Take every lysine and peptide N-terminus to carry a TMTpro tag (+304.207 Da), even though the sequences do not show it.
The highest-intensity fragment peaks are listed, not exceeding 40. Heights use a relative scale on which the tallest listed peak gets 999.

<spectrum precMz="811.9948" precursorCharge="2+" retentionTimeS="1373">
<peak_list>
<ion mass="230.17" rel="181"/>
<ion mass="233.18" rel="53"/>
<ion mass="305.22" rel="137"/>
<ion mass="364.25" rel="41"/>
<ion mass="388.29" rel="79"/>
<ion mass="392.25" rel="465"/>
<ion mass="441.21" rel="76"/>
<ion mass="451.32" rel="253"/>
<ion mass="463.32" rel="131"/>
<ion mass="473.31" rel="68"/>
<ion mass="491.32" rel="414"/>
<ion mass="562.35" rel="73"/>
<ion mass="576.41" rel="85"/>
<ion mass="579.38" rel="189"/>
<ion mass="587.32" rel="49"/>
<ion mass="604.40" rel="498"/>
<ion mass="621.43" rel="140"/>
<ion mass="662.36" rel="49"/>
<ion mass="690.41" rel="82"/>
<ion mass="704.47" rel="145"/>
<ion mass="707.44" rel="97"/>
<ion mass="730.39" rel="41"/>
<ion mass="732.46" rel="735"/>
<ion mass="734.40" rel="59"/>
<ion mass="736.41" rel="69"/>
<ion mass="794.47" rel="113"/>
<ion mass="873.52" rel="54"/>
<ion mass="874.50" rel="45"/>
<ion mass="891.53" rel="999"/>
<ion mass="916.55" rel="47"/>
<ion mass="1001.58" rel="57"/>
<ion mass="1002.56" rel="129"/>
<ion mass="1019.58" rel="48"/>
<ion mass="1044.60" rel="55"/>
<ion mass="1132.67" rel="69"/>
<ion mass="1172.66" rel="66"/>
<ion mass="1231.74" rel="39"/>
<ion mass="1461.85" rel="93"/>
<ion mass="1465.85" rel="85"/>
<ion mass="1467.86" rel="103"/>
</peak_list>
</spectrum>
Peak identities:
- 305.22: cleaved tag
- 364.25: a1
- 392.25: b1
- 441.21: int QPSQ
- 451.32: y1
- 463.32: a2
- 473.31: b2-H2O
- 491.32: b2
- 562.35: y2-NH3
- 576.41: a3
- 579.38: y2
- 604.40: b3
- 690.41: y3-NH3
- 704.47: a4
- 707.44: y3
- 732.46: b4
- 794.47: y4
- 873.52: y5-H2O
- 874.50: y5-NH3
- 891.53: y5
- 916.55: b6
- 1001.58: y6-H2O
- 1002.56: y6-NH3
- 1019.58: y6
- 1044.60: b7
- 1132.67: y7
- 1172.66: b8
- 1231.74: y8
Sequence: SVLQPSQQK 99%
Calculated monoisotopic mass: 1621.9649 Da | Precursor mass error: +6.3 ppm | Intensity explained: 84% | Cleavages seen: 8 of 8 | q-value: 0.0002 | Protein: Nck-associated protein 1 (Nckap1, P28660) | Residues: 4-12 | Protein's organism: Mus musculus | Order taken from the database: none

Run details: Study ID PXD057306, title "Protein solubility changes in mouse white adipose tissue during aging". The specimen is from Mus musculus. Conditions of this sample: run type: fraction series; material: white adipose tissue; fraction: basic pH reverse phase fraction 34. Digestion of the proteins employed trypsin. Run on Q Exactive HF, fragmented with HCD.